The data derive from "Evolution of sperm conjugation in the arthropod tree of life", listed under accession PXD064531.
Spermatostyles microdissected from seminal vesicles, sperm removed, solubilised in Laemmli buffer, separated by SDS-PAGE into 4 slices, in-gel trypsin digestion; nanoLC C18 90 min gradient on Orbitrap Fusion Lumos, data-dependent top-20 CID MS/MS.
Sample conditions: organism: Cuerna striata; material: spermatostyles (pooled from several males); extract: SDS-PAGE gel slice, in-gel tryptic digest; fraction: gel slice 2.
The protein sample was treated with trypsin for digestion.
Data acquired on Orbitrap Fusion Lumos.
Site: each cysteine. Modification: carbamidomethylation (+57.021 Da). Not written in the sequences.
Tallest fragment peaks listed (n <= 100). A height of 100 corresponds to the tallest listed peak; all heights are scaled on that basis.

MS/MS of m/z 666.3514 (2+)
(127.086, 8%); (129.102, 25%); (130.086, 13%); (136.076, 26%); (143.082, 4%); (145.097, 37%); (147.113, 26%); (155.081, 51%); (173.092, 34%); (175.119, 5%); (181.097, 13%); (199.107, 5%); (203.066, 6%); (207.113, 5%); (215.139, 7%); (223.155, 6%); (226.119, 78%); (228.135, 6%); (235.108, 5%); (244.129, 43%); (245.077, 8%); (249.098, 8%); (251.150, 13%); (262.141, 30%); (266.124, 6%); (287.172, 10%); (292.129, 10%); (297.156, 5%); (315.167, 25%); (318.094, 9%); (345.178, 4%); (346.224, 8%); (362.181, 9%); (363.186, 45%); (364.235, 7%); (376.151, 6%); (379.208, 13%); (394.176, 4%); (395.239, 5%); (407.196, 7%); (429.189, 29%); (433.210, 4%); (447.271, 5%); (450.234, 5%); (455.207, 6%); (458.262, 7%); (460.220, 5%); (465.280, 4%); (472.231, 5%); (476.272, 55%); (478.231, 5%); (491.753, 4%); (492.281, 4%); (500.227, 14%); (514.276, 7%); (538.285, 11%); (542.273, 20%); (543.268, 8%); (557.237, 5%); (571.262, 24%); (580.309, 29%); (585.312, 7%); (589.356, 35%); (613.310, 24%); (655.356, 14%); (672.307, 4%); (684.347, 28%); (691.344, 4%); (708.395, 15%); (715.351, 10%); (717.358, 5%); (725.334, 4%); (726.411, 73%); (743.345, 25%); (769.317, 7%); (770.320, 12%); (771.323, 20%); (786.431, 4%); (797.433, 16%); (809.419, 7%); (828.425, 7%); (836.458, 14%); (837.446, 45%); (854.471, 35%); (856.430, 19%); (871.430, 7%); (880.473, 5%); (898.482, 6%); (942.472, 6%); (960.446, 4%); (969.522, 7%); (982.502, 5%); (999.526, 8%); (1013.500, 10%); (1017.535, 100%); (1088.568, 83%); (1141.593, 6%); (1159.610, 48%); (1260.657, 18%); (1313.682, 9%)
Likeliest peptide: ATAAYQHILTDK
Confidence in the match: 99%
Not ruled out: none
Mods: none; Elemental formula: C59H94N16O19; Calculated mass: 1330.6881 Da; From protein: Probable enoyl-CoA hydratase, mitochondrial (g.32777, A0A1B6FIZ5); Protein positions: 28-39; Neutral mass: 1330.688 Da; Peptide ends: one end was not made by the enzyme
Assignments: [(129.102, "y1-18"), (130.086, "y1-17"), (136.076, "Imm-Y"), (143.082, "internal AA"), (145.097, "a2"), (147.113, "y1"), (155.081, "b2-18"), (173.092, "b2"), (207.113, "internal AY-28"), (215.139, "internal LT"), (223.155, "internal HI-28"), (226.119, "b3-18"), (235.108, "internal AY"), (244.129, "b3"), (251.150, "internal HI"), (262.141, "y2"), (266.124, "internal QH"), (287.172, "a4"), (292.129, "internal YQ"), (297.156, "b4-18"), (315.167, "b4"), (345.178, "y3-18"), (363.186, "y3"), (364.235, "internal HIL"), (379.208, "internal QHI"), (429.189, "internal YQH"), (450.234, "a5"), (458.262, "y4-18"), (460.220, "b5-18"), (465.280, "internal HILT"), (476.272, "y4"), (478.231, "b5"), (500.227, "internal AYQH"), (542.273, "internal YQHI"), (580.309, "y10^2"), (589.356, "y5"), (708.395, "y6-18"), (715.351, "a7"), (725.334, "b7-18"), (726.411, "y6"), (743.345, "b7"), (836.458, "y7-18"), (837.446, "y7-17"), (854.471, "y7"), (856.430, "b8"), (969.522, "b9"), (999.526, "y8-18"), (1017.535, "y8"), (1088.568, "y9"), (1141.593, "y10-18"), (1159.610, "y10"), (1260.657, "y11")]